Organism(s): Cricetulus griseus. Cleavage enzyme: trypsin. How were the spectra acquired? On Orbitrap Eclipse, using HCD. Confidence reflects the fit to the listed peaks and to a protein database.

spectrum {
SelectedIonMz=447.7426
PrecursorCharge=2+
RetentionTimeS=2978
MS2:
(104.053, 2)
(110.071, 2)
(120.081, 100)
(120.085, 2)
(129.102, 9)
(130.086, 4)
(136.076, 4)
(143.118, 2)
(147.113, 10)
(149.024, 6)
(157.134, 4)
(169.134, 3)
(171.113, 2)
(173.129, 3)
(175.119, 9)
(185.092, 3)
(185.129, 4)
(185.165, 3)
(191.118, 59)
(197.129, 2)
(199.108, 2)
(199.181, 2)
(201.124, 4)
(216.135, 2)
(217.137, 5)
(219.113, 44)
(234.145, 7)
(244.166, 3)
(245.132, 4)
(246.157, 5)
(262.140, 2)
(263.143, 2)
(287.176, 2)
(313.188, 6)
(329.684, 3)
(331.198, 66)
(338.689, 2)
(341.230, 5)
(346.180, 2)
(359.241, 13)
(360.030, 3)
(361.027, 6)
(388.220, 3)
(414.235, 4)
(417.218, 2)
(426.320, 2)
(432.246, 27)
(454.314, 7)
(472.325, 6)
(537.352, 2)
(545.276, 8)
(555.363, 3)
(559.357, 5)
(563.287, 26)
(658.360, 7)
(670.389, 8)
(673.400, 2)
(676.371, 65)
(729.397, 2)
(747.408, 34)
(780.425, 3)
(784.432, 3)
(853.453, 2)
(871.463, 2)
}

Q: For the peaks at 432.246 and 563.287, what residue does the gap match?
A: The spacing of 131.041 matches methionine (M), whose residue mass is 131.040.

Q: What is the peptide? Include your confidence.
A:
* FALMTPSK (confident)

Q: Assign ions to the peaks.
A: 120.08 -> imm. F | 331.20 -> y3 | 676.37 -> y6 | 191.12 -> a2 | 219.11 -> b2 | 747.41 -> y7 | 432.25 -> y4 | 563.29 -> y5 | 147.11 -> y1 | 129.10 -> y1-H2O | 545.28 -> y5-H2O | 658.36 -> y6-H2O | 234.15 -> y2 | 313.19 -> y3-H2O | 217.14 -> internal LM-CO | 414.24 -> y4-H2O | 245.13 -> internal LM | 157.13 -> internal AL-CO | 185.13 -> internal AL | 130.09 -> y1-NH3 | 329.68 -> y6-H2O^2 | 185.09 -> internal PS | 729.40 -> y7-H2O | 346.18 -> internal LMT | 104.05 -> imm. M | 338.69 -> y6^2 | 216.14 -> y2-H2O | 199.11 -> internal TP | 171.11 -> internal TP-CO | 417.22 -> internal ALMT
Probably mixed in: RIALTDNSLIAR (3+), giving 175.12 -> y1 | 246.16 -> y2 | 341.23 -> b3 | 359.24 -> y3 | 454.31 -> b4 | 472.33 -> y4 | 555.36 -> b5 | 559.36 -> y5 | 670.39 -> b6 | 673.40 -> y6 | 784.43 -> b7 | 871.46 -> b8